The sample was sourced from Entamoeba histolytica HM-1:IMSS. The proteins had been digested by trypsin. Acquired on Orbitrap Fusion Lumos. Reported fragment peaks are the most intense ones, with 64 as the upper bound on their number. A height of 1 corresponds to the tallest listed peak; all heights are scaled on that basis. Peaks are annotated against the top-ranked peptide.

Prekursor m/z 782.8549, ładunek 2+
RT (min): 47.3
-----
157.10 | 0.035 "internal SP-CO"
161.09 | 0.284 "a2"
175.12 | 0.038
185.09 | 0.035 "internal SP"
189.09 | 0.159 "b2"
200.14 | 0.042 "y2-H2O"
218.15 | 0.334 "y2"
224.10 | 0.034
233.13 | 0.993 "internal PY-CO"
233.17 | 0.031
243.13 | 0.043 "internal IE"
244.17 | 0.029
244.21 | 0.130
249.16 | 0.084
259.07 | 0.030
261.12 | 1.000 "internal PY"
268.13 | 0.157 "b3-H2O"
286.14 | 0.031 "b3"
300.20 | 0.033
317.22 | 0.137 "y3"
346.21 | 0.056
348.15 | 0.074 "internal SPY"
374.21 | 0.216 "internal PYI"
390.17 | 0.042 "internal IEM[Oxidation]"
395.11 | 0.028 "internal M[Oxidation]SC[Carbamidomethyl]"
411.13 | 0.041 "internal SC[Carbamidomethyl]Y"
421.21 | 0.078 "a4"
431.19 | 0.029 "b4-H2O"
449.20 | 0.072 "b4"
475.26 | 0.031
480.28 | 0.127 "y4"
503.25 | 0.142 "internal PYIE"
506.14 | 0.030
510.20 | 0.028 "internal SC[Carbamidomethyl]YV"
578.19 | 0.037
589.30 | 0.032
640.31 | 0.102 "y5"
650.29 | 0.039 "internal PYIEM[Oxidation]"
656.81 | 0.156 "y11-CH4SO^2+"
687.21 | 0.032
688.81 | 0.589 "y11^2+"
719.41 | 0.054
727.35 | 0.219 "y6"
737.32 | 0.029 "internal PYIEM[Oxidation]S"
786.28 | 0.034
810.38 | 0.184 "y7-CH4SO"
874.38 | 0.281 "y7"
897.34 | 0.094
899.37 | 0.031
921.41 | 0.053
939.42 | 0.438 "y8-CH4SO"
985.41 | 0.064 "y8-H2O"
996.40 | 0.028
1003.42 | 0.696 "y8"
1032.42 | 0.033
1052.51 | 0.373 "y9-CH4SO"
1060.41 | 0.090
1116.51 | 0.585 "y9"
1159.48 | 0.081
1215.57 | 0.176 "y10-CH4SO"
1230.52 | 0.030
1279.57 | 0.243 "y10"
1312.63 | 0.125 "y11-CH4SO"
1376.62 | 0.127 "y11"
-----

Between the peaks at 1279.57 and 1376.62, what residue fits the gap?
With a residue mass of 97.05, proline (P) matches the gap of 97.05.

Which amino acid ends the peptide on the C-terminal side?
Lysine, i.e. K.

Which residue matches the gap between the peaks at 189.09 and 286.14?
The residue mass of proline (P) is 97.05, which matches the gap of 97.05.

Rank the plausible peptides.
TSPYIEM[Oxidation]SC[Carbamidomethyl]YVAK
How sure: confident

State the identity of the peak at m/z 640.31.
The peak at m/z 640.31 comes from y5, that is, the last 5 residues (CYVAK), charge 1+.